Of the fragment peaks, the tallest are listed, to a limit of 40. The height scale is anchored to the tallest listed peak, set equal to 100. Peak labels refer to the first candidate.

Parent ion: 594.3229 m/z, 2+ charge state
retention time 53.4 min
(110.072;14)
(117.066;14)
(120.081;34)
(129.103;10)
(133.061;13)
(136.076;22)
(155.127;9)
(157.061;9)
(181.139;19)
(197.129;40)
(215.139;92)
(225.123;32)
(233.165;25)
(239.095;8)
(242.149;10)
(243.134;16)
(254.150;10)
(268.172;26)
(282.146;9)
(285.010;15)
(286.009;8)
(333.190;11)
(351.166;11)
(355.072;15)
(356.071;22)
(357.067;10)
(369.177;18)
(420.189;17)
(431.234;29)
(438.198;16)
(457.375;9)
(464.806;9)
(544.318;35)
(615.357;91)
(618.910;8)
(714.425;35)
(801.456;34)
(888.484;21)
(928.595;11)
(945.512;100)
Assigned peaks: y1 +R(+6.02) 181.139 | y2 +S 268.172 | y3 +Y 431.234 | y4 +L 544.318 | y5 +A 615.357 | y6 +V 714.425 | y7 +S 801.456 | y8 +S 888.484 | y9 +G 945.512 | b2 +EL 243.134 | b2-18 225.123 | b3-18 282.146 | b4-18 369.177 | a2 215.139 | Imm-Y 136.076
Potential peptides:
  ELGSSVALYSR(+6.02) | near certain, 99%
Modified residues: a heavy SILAC label on R11
Monoisotopic mass: 1186.6289 Da
Precursor mass error: +1.9 ppm
Cleavages seen: 9 of 10
Residues whose order the peaks leave open: E1-L2

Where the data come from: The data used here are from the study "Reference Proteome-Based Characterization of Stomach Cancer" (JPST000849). The origin of the sample is Homo sapiens. Quantitative proteomic characterization of stomach (gastric) cancer cell lines using a SILAC-labelled reference proteome as an internal standard. Several gastric cancer cell lines (SNU-1, SNU-5, SNU-16, MKN-45, MKN-74) were analysed with replicates and peptide fractionation. Conditions of this sample: strain: SNU-1; material: cells; health: stomach cancer; fraction: fraction 7. For digestion, trypsin was used. The mass spectrometer used was Q Exactive, with HCD as the fragmentation method.